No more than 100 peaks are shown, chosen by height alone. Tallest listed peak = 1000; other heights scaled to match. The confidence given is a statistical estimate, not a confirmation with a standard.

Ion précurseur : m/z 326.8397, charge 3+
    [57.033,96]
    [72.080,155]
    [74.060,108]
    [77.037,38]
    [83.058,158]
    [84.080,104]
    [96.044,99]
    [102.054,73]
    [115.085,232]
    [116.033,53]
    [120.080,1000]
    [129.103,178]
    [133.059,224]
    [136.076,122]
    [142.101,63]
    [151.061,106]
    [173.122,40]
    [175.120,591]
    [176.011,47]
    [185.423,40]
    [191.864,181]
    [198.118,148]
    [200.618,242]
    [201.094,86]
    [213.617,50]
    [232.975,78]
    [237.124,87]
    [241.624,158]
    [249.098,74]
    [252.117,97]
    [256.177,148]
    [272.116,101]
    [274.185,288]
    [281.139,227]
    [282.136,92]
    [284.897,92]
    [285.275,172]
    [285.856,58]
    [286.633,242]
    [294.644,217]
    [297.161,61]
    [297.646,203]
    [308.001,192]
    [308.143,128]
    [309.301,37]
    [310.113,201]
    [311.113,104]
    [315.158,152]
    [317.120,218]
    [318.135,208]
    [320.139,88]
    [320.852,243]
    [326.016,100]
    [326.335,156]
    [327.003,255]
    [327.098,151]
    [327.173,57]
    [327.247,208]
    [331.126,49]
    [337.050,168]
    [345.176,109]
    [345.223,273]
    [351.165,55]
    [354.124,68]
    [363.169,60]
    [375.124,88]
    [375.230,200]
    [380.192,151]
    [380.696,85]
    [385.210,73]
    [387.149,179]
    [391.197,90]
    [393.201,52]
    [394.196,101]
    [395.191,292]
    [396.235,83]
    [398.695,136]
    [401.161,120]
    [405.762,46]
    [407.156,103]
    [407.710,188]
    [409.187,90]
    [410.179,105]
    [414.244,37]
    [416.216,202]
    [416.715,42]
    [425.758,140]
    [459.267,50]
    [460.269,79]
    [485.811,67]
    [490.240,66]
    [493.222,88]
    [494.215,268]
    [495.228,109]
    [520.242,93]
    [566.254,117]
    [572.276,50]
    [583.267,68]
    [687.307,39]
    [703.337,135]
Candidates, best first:
#1 FKDENAVR [99%]
Mods: none | Molecular formula: C42H67N13O14 | Calculated mass: 977.4930 Da | Mass error: +4.3 ppm | Matched intensity: 25% | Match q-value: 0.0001 | From protein: Dihydrolipoyl dehydrogenase (pdhD, I3R8Q9) | Residues: 120-127 | Protein's organism: Haloferax mediterranei | Residues whose order the peaks leave open: none
Matched peaks: 72.080 is V immonium, 84.080 is K-NH3 immonium, 102.054 is E immonium, 120.080 is F immonium, 175.120 is y1, 256.177 is y2-H2O, 274.185 is y2, 345.223 is y3, 391.197 is b3, 407.710 is y7-NH3++, 416.216 is y7++, 416.715 is y7++ 13C, 459.267 is y4, 520.242 is b4, 687.307 is b6-H2O, 703.337 is y6

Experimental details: The sample was sourced from Haloferax mediterranei ATCC 33500. The study characterises the membrane proteome of the haloarchaeon Haloferax mediterranei grown anaerobically with nitrate (denitrifying conditions). Membranes were solubilised with Triton X-100 into micelles, which were enriched for denitrification enzymes by two anion-exchange chromatography steps, and the crude extract and eluates were analysed by LC-MS/MS. Sample details: strain: R-4 (ATCC 33500); material: membrane fraction (detergent micelles); genotype: wild type; treatment: anaerobic with 50 mM nitrate (denitrifying); time: 6 days anaerobic incubation; medium: 20% salt water with 0.5% yeast extract; extract: Triton X-100 solubilised membrane proteins; method: reversed-phase peptide LC, positive ESI QTOF, Auto MS/MS. Protease used: trypsin. Fragmentation method: CID.